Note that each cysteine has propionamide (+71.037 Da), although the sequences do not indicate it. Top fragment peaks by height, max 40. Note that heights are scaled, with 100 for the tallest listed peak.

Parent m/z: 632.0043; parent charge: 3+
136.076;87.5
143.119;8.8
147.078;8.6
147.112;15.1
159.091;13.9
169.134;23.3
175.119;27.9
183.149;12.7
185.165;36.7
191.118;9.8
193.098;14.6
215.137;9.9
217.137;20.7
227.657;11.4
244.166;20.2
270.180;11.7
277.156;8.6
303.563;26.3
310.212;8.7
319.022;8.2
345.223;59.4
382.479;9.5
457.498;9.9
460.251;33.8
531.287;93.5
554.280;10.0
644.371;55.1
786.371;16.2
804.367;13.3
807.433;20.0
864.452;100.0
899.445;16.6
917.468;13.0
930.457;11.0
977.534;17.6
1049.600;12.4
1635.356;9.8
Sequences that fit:
  LMTLEDTLLGYLADGLR - 0.99
Modifications: none
Bonds covered: 9 of 16
Source protein: ADP-ribosyl cyclase/cyclic ADP-ribose hydrolase 1 (CD38, Q9TTF5)
Protein positions: 134-150
Neutral mass: 1892.991 Da
Assigned peaks: 136.076 Y immonium; 175.119 y1; 215.137 internal-TL; 217.137 a2; 277.156 internal-YL; 345.223 y3; 460.251 y4; 531.287 y5; 644.371 y6; 786.371 b7-H2O; 804.367 b7; 807.433 y7; 864.452 y8; 899.445 b8-H2O; 917.468 b8; 977.534 y9

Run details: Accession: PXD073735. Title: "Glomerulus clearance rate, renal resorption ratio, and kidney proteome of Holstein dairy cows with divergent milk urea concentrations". Sampled organism(s): Bos taurus. The sample: strain: German Holstein; material: kidney cortex and medulla; medium: total mixed ration, 15% crude protein. The proteins underwent trypsin digestion. Mass spectrometer: Q Exactive HF.